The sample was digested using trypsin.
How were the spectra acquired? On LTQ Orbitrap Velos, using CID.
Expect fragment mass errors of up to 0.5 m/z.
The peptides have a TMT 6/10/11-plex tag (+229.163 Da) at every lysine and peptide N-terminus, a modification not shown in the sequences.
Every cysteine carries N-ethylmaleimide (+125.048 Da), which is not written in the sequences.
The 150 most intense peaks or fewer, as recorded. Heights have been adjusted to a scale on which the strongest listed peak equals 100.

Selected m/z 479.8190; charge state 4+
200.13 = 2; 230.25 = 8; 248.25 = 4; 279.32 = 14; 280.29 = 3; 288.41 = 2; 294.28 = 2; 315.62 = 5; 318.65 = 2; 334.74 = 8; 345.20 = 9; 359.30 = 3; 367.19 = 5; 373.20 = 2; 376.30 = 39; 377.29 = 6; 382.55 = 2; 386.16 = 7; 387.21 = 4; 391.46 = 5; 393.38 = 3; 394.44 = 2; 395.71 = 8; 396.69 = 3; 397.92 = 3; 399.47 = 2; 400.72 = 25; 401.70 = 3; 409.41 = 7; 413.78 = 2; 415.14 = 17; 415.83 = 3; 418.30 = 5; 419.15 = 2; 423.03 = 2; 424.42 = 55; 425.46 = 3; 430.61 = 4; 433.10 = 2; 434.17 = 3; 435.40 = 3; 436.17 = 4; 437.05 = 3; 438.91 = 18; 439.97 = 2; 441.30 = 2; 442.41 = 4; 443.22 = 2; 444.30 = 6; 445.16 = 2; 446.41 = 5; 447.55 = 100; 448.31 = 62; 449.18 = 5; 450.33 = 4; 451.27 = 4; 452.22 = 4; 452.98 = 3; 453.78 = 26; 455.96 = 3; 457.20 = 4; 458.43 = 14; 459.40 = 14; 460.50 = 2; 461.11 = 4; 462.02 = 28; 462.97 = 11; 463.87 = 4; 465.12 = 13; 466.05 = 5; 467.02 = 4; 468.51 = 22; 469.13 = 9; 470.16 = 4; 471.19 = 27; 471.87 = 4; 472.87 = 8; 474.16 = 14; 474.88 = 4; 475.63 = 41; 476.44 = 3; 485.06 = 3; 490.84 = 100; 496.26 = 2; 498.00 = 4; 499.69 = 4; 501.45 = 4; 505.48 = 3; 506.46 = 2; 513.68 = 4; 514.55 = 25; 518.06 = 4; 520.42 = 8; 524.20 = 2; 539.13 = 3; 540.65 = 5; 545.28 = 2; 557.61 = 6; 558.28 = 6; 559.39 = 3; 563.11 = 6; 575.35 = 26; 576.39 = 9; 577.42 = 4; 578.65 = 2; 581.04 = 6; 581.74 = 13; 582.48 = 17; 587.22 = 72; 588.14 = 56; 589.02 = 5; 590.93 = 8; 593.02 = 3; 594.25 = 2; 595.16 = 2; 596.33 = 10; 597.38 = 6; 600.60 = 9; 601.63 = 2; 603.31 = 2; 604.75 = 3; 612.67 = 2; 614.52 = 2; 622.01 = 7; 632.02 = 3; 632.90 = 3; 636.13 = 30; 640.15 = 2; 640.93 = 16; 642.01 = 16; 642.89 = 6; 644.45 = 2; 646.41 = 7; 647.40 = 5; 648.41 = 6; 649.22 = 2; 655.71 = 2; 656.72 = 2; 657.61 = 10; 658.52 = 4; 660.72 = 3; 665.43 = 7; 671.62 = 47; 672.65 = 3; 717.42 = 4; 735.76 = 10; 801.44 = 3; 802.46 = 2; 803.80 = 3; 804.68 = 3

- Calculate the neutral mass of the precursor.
  From (m/z − 1.00728) × 4 we get 1915.247 Da.

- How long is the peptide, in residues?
  It contains 10 residues.

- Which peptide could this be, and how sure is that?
  KKGPTAAQAK
Estimated probability: 0.99
Could also be: none found

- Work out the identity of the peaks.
  447.55 is y2+; 490.84 is b8+++; 587.22 is b1+; 424.42 is b6+++; 671.62 is b7++; 475.63 is prec-H2O++++; 376.30 is y1+; 636.13 is b6++; 575.35 is y3+; 400.72 is b5+++ or y6-H2O++; 514.55 is b9+++; 458.43 is y7++; 735.76 is b8++; 576.39 is y3+ iso1; 600.60 is b5++; 646.41 is y4+; 377.29 is y1+ iso1; 717.42 is y5+

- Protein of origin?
  Endothelial differentiation-related factor 1 (Edf1, Q9JMG1), residues 14 to 23.

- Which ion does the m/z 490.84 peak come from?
  The peak at m/z 490.84 belongs to b8+++, i.e. the first 8 residues (KKGPTAAQ), charge 3+.

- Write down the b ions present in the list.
  b1, b5, b6, b7, b8 and b9.